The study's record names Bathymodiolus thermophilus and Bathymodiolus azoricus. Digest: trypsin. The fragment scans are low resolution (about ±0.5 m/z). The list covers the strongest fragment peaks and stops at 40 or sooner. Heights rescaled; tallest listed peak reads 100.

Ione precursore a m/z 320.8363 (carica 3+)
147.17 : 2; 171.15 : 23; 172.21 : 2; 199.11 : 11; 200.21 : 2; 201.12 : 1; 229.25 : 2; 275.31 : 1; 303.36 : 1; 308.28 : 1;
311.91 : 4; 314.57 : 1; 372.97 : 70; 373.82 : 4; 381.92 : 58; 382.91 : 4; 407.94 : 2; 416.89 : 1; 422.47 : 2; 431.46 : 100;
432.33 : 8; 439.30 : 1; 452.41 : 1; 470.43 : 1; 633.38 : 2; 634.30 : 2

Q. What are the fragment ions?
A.
ion	m/z
y5++	381.92
y6++	431.46
b2	199.11
b6++	407.94
y5-H2O++	372.97
a2	171.15

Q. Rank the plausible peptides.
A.
- VVEYWHK (99%)

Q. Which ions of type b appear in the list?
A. b2 and b6.

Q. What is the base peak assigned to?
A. At m/z 431.46: y6++, corresponding to the last 6 residues (VEYWHK), charge 2+.